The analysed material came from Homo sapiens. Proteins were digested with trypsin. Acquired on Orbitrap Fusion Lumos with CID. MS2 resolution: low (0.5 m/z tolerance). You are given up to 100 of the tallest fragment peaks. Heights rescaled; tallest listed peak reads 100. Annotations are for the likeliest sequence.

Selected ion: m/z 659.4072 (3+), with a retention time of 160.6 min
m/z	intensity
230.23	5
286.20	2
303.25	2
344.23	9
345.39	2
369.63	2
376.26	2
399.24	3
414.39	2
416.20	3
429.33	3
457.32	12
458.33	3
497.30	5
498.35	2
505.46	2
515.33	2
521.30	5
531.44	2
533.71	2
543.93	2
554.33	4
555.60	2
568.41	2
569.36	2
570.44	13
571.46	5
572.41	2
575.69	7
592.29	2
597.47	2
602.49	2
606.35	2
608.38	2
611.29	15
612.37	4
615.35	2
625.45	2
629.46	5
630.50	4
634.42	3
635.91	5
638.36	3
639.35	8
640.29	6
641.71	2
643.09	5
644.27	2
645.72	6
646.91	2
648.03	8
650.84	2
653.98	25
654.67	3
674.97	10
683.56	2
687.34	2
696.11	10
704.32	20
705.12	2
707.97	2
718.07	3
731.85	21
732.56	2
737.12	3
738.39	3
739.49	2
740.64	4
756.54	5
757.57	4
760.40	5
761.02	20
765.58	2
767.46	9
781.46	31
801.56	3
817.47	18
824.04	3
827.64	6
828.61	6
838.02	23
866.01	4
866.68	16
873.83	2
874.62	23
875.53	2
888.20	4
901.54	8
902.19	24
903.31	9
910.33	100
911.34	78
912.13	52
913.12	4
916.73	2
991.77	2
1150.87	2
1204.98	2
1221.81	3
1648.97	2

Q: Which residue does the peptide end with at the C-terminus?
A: R (arginine).

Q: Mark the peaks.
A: y3 +GAR 303.25; y4 +I 416.20; y5 +V 515.33; y11 2+ 704.32; y12 2+ +L 760.40; y13 2+ +L 817.47; b1 +[+229.1629]-N 344.23; b2 +L 457.32; b3 +L 570.44; b5 +SV 756.54; b6 +A 827.64; b9 2+ +YK[+229.1629]N 731.85; b10 2+ +V 781.46; b11 2+ +I 838.02; b12 2+ +G 866.01; b13 2+ +A 901.54; y4-NH3 399.24; y5-H2O 497.30; b4-H2O 639.35; b5-H2O 738.39; a2 429.33; y9 2+ or y6-H2O 611.29; b2 iso1 458.33; b3 iso1 571.46; b5-H2O iso1 739.49

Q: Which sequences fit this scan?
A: [+229.1629]-NLLSVAYK[+229.1629]NVIGAR [99%]